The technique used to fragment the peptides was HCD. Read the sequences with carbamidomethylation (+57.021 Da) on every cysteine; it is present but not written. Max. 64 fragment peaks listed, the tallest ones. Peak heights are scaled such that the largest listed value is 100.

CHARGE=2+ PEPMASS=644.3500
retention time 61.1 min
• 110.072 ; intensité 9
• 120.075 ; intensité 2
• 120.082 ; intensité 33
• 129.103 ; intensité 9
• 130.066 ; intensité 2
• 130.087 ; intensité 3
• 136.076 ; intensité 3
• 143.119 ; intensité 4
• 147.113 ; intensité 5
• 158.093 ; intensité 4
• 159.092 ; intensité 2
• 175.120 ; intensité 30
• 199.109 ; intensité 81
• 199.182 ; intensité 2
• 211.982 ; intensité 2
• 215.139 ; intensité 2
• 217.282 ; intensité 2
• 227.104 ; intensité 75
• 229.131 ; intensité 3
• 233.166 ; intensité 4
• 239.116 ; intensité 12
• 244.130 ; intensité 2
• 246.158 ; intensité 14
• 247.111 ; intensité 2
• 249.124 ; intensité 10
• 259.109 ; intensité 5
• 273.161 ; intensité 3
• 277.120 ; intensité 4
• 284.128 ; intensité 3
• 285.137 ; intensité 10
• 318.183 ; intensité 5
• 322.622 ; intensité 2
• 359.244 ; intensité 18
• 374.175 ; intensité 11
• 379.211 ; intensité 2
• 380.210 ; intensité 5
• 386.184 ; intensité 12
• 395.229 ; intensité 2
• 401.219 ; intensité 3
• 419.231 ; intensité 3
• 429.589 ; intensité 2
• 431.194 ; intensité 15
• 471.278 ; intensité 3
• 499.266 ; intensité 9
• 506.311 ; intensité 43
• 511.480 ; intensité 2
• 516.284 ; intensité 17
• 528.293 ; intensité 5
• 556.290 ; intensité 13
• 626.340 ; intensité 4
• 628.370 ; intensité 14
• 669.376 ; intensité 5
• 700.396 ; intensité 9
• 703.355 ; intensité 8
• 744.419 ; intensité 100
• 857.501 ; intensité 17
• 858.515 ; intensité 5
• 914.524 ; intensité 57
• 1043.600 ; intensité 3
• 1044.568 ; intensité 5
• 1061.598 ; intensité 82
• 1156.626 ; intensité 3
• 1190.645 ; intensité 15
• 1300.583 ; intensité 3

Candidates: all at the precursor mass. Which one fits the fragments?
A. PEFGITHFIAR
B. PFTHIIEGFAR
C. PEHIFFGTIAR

Answer: A (PEFGITHFIAR).

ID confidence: 99%
Fragment annotation: 744.419 = y6, 1061.598 = y9, 199.109 = a2, 227.104 = b2, 914.524 = y8, 506.311 = y4, 120.082 = F immonium, 175.120 = y1, 359.244 = y3, 857.501 = y7, 431.194 = b4, 1190.645 = y10, 246.158 = y2, 386.184 = int(THF), 239.116 = int(TH), 374.175 = b3, 285.137 = int(HF), 249.124 = int(EF-28), 499.266 = int(ITHF), 110.072 = H immonium, 1044.568 = y9-17, 259.109 = int(EF-18), 318.183 = int(FGI), 277.120 = int(EF), 626.340 = y5-17, 158.093 = y1-17, 419.231 = int(FGIT), 229.131 = y2-17, 215.139 = int(IT)